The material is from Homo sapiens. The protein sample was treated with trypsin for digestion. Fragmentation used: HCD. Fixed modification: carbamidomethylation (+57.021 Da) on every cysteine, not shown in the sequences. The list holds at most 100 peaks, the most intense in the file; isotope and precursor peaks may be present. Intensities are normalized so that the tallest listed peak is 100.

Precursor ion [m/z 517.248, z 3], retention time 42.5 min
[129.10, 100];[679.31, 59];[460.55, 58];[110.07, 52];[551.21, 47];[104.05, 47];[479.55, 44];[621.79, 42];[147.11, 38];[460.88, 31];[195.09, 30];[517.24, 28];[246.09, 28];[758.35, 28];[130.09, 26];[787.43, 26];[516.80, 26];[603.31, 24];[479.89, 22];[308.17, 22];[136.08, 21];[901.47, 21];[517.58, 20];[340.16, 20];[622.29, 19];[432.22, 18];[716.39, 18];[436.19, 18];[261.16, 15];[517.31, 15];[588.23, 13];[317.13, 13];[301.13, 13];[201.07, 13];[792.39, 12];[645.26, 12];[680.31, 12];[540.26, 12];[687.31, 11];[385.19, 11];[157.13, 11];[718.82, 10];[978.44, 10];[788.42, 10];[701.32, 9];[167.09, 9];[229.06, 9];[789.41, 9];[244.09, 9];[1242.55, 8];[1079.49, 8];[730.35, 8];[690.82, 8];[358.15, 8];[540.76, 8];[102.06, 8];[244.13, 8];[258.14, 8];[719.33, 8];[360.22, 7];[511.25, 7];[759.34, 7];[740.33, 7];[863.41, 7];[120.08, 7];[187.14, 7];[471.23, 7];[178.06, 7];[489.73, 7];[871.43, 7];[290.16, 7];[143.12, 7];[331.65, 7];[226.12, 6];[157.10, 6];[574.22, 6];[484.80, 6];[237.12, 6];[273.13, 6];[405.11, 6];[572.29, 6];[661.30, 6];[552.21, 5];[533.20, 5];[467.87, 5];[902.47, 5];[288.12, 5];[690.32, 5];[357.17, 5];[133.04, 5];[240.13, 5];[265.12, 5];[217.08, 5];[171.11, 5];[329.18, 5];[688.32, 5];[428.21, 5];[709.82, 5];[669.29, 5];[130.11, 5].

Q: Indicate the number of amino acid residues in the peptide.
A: It has 13 residues.

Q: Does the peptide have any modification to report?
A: No, nothing to report.

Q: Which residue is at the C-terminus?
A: Lysine, K.

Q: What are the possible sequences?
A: LGHYTDAIKDCEK (prob. 99%)

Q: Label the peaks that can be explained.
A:
102.06	immonium E
110.07	immonium H
129.10	y1-H2O
130.09	y1-NH3
130.11	y1-H2O iso1
133.04	immonium C(cam)
136.08	immonium Y
143.12	a2
147.11	y1
167.09	int GH-CO
171.11	b2
195.09	int GH
217.08	int TD
237.12	int YT-CO
244.13	int KD
258.14	y2-H2O
265.12	int YT
273.13	int HY-CO
288.12	int TDA
290.16	b3-H2O
301.13	int HY
308.17	b3
331.65	y5-NH3(2+)
340.16	y5(2+)
358.15	int GHY
405.11	int DCE
432.22	y7(2+)
436.19	y3
460.55	y11(3+)
460.88	y11(3+) iso1
471.23	b4
479.55	y12(3+)
479.89	y12(3+) iso1
489.73	y8(2+)
511.25	p-H2O(3+)
517.24	int IKDC
533.20	y4-H2O
540.26	y9(2+)
540.76	y9(2+) iso1
551.21	y4
552.21	y4 iso1
621.79	y10(2+)
622.29	y10(2+) iso1
661.30	y5-H2O
679.31	y5
680.31	y5 iso1
687.31	b6
690.32	y11(2+)
690.82	y11(2+) iso1
709.82	y12-H2O(2+)
718.82	y12(2+)
719.33	y12(2+) iso1
730.35	a7
740.33	b7-H2O
758.35	b7
759.34	b7 iso1
792.39	y6
871.43	b8
1242.55	y10
Probably mixed in: MNALNEVNK [z=2] - b2 246.09, y2 261.16, b3 317.13, y3 360.22, y5 603.31, y6 716.39, y7 787.43, y8 901.47